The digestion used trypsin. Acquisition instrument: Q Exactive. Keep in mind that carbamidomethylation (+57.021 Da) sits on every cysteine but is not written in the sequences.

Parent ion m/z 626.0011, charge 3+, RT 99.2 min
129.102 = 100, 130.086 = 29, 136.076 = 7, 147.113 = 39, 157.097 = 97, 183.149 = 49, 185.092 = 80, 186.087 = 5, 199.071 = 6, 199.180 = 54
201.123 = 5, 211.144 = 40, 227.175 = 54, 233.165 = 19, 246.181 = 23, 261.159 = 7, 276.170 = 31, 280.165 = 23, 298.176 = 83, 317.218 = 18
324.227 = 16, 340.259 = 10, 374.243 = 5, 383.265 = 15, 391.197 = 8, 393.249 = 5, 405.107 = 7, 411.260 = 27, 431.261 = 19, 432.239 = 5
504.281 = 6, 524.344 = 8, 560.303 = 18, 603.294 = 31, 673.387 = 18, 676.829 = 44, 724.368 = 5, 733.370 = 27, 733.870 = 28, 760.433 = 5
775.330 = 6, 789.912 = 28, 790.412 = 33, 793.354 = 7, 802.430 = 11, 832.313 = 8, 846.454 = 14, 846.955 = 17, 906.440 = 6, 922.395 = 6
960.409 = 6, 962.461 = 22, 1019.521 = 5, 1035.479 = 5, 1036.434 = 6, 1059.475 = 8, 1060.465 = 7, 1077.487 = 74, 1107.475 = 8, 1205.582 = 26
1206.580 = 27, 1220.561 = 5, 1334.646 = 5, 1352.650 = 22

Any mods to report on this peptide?
None to report.

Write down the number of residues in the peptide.
16 amino acid residues.

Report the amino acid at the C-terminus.
Residue: lysine (K).

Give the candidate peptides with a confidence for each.
1) SPLLIFKDCELENAVK - 0.99

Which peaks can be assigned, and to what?
y1-H2O 129.10
a2 157.10
b3 298.18
b2 185.09
y9 1077.49
int. LL 227.18
int. LL-CO 199.18
int. PL-CO 183.15
y11^2+ 676.83
int. PL 211.14
y1 147.11
y13^2+ isotope 790.41
int. FK 276.17
y10^2+ 603.29
y1-NH3 130.09
y12^2+ isotope 733.87
y13^2+ 789.91
y10 isotope 1206.58
b4 411.26
y12^2+ 733.37
y10 1205.58
y2 246.18
b3-H2O 280.17
y11 1352.65
y8 962.46
int. IF-CO 233.17
y4 431.26
y5 560.30
y3 317.22
y6 673.39
y14^2+ isotope 846.96
int. PLL 324.23
a4 383.27
y14^2+ 846.45
y7 802.43
int. LLI 340.26
int. FKD 391.20
y9-H2O 1059.48
b5 524.34
int. DCE 405.11
int. IF 261.16
y9-NH3 1060.47
int. IFKD 504.28
y12-H2O^2+ 724.37
int. LIF 374.24
y11-H2O 1334.65
int. NA 186.09
b4-H2O 393.25

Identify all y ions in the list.
y1, y2, y3, y4, y5, y6, y7, y8, y9, y10, y11, y12, y13 and y14.